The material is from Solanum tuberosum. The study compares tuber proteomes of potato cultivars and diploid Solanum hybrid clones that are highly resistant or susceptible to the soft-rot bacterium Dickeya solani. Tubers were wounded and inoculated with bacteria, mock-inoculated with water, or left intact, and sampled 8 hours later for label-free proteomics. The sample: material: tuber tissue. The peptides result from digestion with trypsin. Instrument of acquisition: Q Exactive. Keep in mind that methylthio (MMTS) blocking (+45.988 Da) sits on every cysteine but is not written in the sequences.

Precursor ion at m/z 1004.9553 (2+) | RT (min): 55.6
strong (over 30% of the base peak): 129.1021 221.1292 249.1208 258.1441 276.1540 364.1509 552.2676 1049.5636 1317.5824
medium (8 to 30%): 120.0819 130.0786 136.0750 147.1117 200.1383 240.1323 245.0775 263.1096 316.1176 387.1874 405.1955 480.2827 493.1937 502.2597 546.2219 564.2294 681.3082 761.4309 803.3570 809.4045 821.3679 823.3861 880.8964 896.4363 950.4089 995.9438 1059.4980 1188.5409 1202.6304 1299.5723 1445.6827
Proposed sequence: TFDEAKEEYSKEFEEK
Estimated confidence: secure
Modified residues: none
Molecular formula: C89H129N19O34
Calculated monoisotopic mass: 2007.8949 Da
Mass error: +0.6 ppm
Explained intensity: 78%
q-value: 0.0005
Order not shown by the fragments: T1-F2
Peak annotations: 120.0819 imm F | 129.1021 y1-H2O | 136.0750 imm Y | 147.1117 y1 | 200.1383 AK internal | 221.1292 a2 | 245.0775 DE internal | 249.1208 b2 | 258.1441 y2-H2O | 276.1540 y2 | 364.1509 b3 | 387.1874 y3-H2O | 405.1955 y3 | 493.1937 b4 | 546.2219 b5-H2O | 552.2676 y4 | 564.2294 b5 | 681.3082 y5 | 803.3570 b7-H2O | 809.4045 y6 | 821.3679 b7 | 823.3861 y13++ | 880.8964 y14++ | 896.4363 y7 | 950.4089 b8 | 995.9438 parent-H2O++ | 1059.4980 y8 | 1188.5409 y9 | 1299.5723 y10-H2O | 1317.5824 y10 | 1445.6827 y11